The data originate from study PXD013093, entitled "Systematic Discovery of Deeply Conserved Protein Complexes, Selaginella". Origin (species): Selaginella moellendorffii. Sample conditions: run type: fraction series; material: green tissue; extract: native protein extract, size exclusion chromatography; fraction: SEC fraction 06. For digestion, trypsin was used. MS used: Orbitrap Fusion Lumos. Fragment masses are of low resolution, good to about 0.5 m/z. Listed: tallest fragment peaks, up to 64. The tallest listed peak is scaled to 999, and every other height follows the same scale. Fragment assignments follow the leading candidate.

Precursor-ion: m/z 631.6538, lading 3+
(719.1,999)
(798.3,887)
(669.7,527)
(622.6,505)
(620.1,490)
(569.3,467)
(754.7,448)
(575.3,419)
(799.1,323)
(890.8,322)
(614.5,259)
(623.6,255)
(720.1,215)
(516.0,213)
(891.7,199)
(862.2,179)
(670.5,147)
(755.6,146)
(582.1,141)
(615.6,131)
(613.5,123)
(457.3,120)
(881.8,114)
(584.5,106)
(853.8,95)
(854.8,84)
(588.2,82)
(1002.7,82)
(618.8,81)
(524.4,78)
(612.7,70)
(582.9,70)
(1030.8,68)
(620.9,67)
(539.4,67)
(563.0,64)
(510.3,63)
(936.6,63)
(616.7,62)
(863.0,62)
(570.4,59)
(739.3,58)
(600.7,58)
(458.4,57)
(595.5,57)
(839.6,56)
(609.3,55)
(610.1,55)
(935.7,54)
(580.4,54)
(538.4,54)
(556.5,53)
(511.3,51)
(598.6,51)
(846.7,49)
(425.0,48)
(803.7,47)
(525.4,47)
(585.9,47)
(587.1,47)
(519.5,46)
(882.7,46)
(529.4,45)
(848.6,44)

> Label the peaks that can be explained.
* 516.0 = y9++
* 584.5 = y10++ +H
* 620.1 = y11++ +A
* 669.7 = y12++ +V
* 719.1 = y13++ +V
* 754.7 = y14++ +A
* 798.3 = y15++ +S
* 862.2 = y16++ +Q
* 890.8 = y17++ +G
* 457.3 = b5
* 575.3 = y16+++ or y10-H2O++

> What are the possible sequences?
LGQSAVVAHPIDNDSVDR, 0.98